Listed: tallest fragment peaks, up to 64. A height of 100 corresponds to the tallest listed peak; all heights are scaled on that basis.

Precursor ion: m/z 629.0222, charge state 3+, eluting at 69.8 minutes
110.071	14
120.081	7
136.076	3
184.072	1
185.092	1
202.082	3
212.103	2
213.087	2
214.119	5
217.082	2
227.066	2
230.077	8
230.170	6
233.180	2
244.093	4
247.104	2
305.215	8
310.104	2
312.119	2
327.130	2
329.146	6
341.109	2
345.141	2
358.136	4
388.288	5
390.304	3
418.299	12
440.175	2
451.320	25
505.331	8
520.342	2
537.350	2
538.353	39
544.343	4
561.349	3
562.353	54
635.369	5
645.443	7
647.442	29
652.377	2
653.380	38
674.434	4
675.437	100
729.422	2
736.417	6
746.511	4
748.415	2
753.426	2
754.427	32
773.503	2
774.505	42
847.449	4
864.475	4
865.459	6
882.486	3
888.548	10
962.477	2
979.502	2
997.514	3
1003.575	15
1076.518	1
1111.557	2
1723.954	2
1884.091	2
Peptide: [+304.2071]-LSGIVNDQTN[+0.9840]SK[+304.2071]
Confidence in the match: 99%
Mods: a TMTpro tag on the N-terminus, deamidation on N10 and a TMTpro tag on K12
Molecular formula: C68[13C]14H139N17[15N]4O28
Mass error: -0.1 ppm
Cleavages seen: 11 of 11
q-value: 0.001
Protein match: Dmx-like 2 (Dmxl2, F1M3W5)
Residues: 1199-1210
Taxon: Rattus norvegicus
Measured neutral mass: 1884.045 Da
Residues the ladder does not order: none
Assignments:
110.071	14 [?]
120.081	7 [?]
136.076	3 [?]
184.072	1 [?]
185.092	1 [?]
202.082	3 [int(ND-CO)]
212.103	2 [?]
213.087	2 [?]
214.119	5 [int(VN)]
217.082	2 [int(TN[+0.9840])]
227.066	2 [?]
230.077	8 [int(ND)]
230.170	6 [?]
233.180	2 [?]
244.093	4 [int(DQ)]
247.104	2 [?]
305.215	8 [cleaved tag]
310.104	2 [?]
312.119	2 [?]
327.130	2 [int(DQT-H2O)]
329.146	6 [int(VND)]
341.109	2 [?]
345.141	2 [int(DQT)]
358.136	4 [int(NDQ)]
388.288	5 [?]
390.304	3 [a1]
418.299	12 [b1]
440.175	2 [?]
451.320	25 [y1]
505.331	8 [b2]
520.342	2 [y2-H2O]
537.350	2 [?]
538.353	39 [y2]
544.343	4 [b3-H2O]
561.349	3 [?]
562.353	54 [b3]
635.369	5 [y3-H2O]
645.443	7 [?]
647.442	29 [a4]
652.377	2 [?]
653.380	38 [y3]
674.434	4 [?]
675.437	100 [b4]
729.422	2 [?]
736.417	6 [y4-H2O]
746.511	4 [a5]
748.415	2 [?]
753.426	2 [?]
754.427	32 [y4]
773.503	2 [?]
774.505	42 [b5]
847.449	4 [?]
864.475	4 [y5-H2O]
865.459	6 [y5-NH3]
882.486	3 [y5]
888.548	10 [b6]
962.477	2 [?]
979.502	2 [y6-H2O]
997.514	3 [y6]
1003.575	15 [b7]
1076.518	1 [?]
1111.557	2 [y7]
1723.954	2 [?]
1884.091	2 [?]

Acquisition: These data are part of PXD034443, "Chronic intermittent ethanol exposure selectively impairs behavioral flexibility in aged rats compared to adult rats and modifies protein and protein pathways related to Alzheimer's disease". This sample is of Rattus norvegicus origin. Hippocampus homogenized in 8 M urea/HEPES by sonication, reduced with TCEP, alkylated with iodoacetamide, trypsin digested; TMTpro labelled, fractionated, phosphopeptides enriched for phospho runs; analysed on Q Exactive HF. Recorded for this sample: material: hippocampus; time: young adult (8 weeks old at start); tmt mix: ethanol gavage and water gavage rats; fraction: 4. Cleavage enzyme: trypsin. Analysis was carried out on Q Exactive HF.